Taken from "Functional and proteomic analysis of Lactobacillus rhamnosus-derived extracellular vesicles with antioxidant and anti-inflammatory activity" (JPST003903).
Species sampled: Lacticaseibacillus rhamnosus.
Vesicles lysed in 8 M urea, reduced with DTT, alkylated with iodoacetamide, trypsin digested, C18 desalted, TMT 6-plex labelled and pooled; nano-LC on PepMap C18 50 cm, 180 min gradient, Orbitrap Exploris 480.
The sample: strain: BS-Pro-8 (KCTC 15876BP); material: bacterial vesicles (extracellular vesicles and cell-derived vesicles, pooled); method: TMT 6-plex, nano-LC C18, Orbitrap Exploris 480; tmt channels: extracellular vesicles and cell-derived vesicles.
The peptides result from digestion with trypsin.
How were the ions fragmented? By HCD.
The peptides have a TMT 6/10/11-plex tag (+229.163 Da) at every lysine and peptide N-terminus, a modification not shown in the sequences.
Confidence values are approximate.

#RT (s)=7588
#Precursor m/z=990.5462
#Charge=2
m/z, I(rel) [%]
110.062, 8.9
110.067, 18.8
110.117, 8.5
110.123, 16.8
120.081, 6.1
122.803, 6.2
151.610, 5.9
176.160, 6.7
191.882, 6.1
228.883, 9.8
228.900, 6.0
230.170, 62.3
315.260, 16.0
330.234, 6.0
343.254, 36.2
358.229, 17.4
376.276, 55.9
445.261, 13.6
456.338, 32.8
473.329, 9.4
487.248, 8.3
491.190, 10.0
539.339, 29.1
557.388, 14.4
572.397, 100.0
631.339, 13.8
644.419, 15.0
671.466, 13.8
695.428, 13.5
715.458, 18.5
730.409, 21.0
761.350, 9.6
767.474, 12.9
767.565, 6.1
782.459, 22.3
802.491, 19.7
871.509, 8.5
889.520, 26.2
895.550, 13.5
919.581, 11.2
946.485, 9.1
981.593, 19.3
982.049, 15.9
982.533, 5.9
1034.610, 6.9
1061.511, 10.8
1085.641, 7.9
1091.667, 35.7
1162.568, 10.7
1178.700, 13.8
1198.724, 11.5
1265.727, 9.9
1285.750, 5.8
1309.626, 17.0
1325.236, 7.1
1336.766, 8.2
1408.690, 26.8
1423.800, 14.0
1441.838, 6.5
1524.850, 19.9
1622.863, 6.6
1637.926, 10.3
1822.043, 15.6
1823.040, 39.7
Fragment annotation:
376.276 → y1
572.397 → y3
671.466 → y4
919.581 → y6
1034.610 → y7
1622.863 → y12
358.229 → b1
445.261 → b2
631.339 → b3
730.409 → b4
946.485 → b6
1061.511 → b7
1162.568 → b8
1309.626 → b9
1408.690 → b10
330.234 → a1
120.081 → F immonium
230.170 → cleaved tag
Top hit: QSWVTDDTFVPVK (prob. 99%)
Modifications: only the fixed ones | Chemical formula: C86[13C]8H144N18[15N]2O26 | Calculated monoisotopic mass: 1979.0770 Da | Precursor mass error: +0.4 ppm | Cleavages seen: 10 of 12 | Measured neutral mass: 1979.078 Da | Residues the ladder does not order: T5-D6, P11-V12